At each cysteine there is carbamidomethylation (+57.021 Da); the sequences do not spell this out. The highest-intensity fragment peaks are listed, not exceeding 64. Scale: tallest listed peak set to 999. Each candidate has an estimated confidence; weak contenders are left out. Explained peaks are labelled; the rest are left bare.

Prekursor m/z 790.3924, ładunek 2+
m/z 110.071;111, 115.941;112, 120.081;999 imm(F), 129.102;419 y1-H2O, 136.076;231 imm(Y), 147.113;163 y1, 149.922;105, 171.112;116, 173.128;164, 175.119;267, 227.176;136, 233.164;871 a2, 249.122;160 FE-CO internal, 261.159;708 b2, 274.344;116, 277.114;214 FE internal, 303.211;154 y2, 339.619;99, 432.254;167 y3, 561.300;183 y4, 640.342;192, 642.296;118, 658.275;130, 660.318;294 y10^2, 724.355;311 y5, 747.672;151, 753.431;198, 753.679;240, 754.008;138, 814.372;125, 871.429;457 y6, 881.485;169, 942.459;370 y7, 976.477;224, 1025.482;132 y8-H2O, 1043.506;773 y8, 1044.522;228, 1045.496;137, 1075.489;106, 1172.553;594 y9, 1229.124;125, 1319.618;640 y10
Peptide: FLFETAFYEERK
Match probability: 99%
Modified residues: none; Elemental formula: C76H106N16O21; Theoretical neutral mass: 1578.7718 Da; Precursor error: -1.0 ppm; Share of listed intensity explained: 69%; Cleavages seen: 10 of 11; Organism: Bacillus atrophaeus; Neutral mass: 1578.770 Da; Order not fixed by the main ion series: F1-L2

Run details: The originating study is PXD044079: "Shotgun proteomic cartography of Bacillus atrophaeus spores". Sample species: Bacillus atrophaeus ATCC 9372. The sample: strain: ATCC 9372; material: spores; extract: SDS-PAGE single band, trypsin digest. The enzyme used for digestion was trypsin. Acquisition was done on Q Exactive HF.